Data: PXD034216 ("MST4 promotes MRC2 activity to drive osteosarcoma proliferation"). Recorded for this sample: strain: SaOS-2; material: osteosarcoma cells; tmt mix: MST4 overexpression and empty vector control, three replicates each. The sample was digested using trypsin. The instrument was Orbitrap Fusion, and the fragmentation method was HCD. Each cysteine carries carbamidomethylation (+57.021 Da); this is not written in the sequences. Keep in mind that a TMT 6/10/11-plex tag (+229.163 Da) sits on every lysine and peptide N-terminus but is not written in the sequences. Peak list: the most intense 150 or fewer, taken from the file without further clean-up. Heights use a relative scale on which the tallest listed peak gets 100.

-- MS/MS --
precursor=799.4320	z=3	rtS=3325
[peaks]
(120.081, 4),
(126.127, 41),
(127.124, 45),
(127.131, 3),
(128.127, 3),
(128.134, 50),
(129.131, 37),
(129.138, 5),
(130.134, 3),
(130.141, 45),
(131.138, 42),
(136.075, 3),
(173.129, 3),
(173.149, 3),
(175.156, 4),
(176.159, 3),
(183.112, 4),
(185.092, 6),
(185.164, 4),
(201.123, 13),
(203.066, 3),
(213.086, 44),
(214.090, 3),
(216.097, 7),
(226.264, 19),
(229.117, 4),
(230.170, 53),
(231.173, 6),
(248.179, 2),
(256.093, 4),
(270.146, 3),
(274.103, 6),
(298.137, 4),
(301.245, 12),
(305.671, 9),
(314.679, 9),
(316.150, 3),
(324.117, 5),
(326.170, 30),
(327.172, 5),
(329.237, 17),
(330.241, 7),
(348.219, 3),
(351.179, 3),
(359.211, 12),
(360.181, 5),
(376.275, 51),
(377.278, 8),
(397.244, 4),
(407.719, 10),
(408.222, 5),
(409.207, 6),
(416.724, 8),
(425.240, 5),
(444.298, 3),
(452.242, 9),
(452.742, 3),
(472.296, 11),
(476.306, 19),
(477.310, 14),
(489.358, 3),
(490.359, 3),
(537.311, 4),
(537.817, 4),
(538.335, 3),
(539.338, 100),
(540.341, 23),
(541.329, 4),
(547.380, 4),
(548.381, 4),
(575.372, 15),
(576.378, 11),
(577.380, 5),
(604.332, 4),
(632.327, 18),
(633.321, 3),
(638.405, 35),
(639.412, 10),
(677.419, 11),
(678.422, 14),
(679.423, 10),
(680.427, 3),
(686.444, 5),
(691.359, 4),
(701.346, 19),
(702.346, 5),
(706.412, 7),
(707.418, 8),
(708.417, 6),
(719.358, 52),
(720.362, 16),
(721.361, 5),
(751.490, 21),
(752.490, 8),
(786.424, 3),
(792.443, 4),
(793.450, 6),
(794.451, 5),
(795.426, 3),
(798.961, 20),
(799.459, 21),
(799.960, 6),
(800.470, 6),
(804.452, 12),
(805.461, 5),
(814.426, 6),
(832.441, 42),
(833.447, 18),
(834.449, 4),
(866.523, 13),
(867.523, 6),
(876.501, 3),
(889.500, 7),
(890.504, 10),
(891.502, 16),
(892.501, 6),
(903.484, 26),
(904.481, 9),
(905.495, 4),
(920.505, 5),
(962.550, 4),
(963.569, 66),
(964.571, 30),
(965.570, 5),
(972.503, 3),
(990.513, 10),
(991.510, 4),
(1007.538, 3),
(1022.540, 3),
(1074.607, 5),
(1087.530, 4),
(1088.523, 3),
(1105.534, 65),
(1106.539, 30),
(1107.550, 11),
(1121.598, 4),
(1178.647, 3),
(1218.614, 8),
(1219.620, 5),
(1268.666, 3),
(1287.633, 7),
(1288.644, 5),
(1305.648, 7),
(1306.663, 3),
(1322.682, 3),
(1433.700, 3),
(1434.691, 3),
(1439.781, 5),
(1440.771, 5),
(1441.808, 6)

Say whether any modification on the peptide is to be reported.
No, none to report.

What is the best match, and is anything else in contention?
ELCSLASDLSQPDLVYK - 0.99

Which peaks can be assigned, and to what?
539.34 y2 | 963.57 y6 | 1105.53 b8 | 230.17 intact tag | 719.36 b4 | 376.28 y1 | 128.13 reporter ion | 127.12 reporter ion | 130.14 reporter ion | 213.09 int(PD) | 832.44 b5 | 131.14 reporter ion | 126.13 reporter ion | 129.13 reporter ion | 638.41 y3 | 1106.54 b8 M+1 | 326.17 int(PDL) | 964.57 y6 M+1 | 903.48 b6 | 540.34 y2 M+1 | 751.49 y4 | 701.35 b4-H2O | 833.45 b5 M+1 | 632.33 b3 | 720.36 b4 M+1 | 201.12 int(SL) | 866.52 y5 | 359.21 b1 | 804.45 a5 | 472.30 b2 | 1107.55 b8 M+2 | 990.51 b7 | 639.41 y3 M+1 | 904.48 b6 M+1 | 377.28 y1 M+1 | 752.49 y4 M+1 | 1218.61 b9 | 216.10 int(SQ) | 1305.65 b10 | 1287.63 b10-H2O | 231.17 intact tag M+1 | 185.09 int(PD-CO) | 814.43 b5-H2O | 274.10 int(ASD) | 867.52 y5 M+1 | 721.36 b4 M+2 | 1288.64 b10-H2O M+1 | 965.57 y6 M+2 | 1219.62 b9 M+1 | 702.35 b4-H2O M+1 | 425.24 int(PDLV) | 805.46 a5 M+1 | 1074.61 y7-NH3 | 129.14 reporter ion | 327.17 int(PDL) M+1 | 256.09 int(ASD-H2O) | 691.36 a4 | 991.51 b7 M+1 | 604.33 a3 | 229.12 int(DL) | 1087.53 b8-H2O | 537.31 y7-H2O++ | 298.14 int(SDL-H2O) | 834.45 b5 M+2 | 537.82 y7-H2O++ M+1 | 183.11 int(SL-H2O) | 173.13 int(SL-CO) | 128.13 reporter ion | 136.08 Y immonium | 316.15 int(SDL) | 1178.65 y8 | 203.07 int(SD) | 130.13 reporter ion | 214.09 int(PD) M+1 | 127.13 reporter ion | 444.30 a2 | 1433.70 b11 | 972.50 b7-H2O | 1434.69 b11 M+1

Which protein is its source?
Proteasome adapter and scaffold protein ECM29 (ECPAS, Q5VYK3), residues 1068 to 1084.

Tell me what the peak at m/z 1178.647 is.
Identity of m/z 1178.647: y8 - the last 8 residues (SQPDLVYK), charge 1+.

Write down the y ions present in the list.
y1, y2, y3, y4, y5, y6 and y8.

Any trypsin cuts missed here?
No, none.